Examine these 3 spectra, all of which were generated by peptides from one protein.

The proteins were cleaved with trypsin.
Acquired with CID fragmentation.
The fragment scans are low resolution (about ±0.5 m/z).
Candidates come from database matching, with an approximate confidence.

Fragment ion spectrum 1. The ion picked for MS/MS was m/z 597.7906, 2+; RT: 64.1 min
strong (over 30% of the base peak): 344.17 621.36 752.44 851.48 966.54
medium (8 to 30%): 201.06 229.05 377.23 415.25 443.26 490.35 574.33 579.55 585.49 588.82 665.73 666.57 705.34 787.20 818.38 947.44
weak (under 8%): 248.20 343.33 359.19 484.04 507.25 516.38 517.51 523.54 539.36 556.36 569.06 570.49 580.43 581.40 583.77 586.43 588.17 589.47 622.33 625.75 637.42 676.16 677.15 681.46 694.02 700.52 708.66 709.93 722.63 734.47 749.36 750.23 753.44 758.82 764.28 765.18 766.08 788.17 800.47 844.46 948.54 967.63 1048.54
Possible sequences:
* DLDVMMIETK - 0.99
Annotation: y2 (248.20), y3 (377.23), y4 (490.35), y5 (621.36), y6 (752.44), y7 (851.48), y8 (966.54), b2 (229.05), b3 (344.17), b4 (443.26), b5 (574.33), b6 (705.34), b7 (818.38), b8 (947.44), b9 (1048.54), y3-H2O (359.19), y6-H2O (734.47), b5-H2O (556.36), b7-H2O (800.47), a2 (201.06), a4 (415.25), precursor-H2O 2+ (588.82), y5 isotope (622.33), y6 isotope (753.44), y8 isotope (967.63)

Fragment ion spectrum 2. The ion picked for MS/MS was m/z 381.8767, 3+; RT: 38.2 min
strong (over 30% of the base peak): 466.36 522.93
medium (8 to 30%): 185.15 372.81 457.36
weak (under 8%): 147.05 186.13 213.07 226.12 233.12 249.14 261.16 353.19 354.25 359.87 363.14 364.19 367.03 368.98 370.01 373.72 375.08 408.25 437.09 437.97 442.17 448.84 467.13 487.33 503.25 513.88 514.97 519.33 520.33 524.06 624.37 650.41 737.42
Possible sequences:
* VIGHLTDFGGK - 0.99
Annotation: y4 (408.25), y6 (624.37), y7 (737.42), y9 2+ (466.36), y10 2+ (522.93), b2 (213.07), y9-H2O 2+ (457.36), y10-H2O 2+ (513.88), b7-H2O 2+ (359.87), a2 (185.15)

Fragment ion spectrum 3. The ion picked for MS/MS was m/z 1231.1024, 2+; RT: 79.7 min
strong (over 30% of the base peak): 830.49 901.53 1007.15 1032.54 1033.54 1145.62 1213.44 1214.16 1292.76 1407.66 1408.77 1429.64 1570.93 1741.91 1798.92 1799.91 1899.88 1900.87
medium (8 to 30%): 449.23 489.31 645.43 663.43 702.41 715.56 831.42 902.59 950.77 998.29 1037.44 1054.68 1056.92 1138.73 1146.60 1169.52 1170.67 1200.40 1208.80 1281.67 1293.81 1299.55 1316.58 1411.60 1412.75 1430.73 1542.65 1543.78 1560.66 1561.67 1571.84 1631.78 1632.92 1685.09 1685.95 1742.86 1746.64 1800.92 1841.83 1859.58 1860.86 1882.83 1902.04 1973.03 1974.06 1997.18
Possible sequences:
* ADYVLTGGNYDFLMADLLDNLK - 0.99
Annotation: y4 (489.31), y6 (715.56), y7 (830.49), y8 (901.53), y9 (1032.54), y10 (1145.62), y11 (1292.76), y12 (1407.66), y13 (1570.93), y15 (1741.91), y16 (1798.92), y17 (1899.88), y17 2+ (950.77), y18 2+ (1007.15), y19 2+ (1056.92), b4 (449.23), b6 (663.43), b10 (1054.68), b11 (1169.52), b12 (1316.58), b13 (1429.64), b14 (1560.66), b15 (1631.78), b18 (1973.03), y17-NH3 (1882.83), b6-H2O (645.43), b7-H2O (702.41), b10-NH3 (1037.44), b12-NH3 (1299.55), b13-H2O (1411.60), b13-NH3 (1412.75), b14-H2O (1542.65), b14-NH3 (1543.78), b17-H2O (1841.83), y7 isotope (831.42), y8 isotope (902.59), y9 isotope (1033.54), y10 isotope (1146.60), b11 isotope (1170.67), y11 isotope (1293.81), y12 isotope (1408.77), b13 isotope (1430.73), b14 isotope (1561.67), y13 isotope (1571.84), b15 isotope (1632.92), y15 isotope (1742.86), y16 isotope (1799.91), y17 isotope (1900.87), b18 isotope (1974.06)

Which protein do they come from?
Radical SAM superfamily enzyme YgiQ, UPF0313 family (SAMN02745229_01317, A0A1M5XTU6, Butyrivibrio fibrisolvens).

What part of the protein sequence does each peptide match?
DLDVMMIETK (76-85), ADYVLTGGNYDFLMADLLDNLK (128-149), VIGHLTDFGGK (486-496).

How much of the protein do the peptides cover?
covered=43; length=499 residues; coverage=9%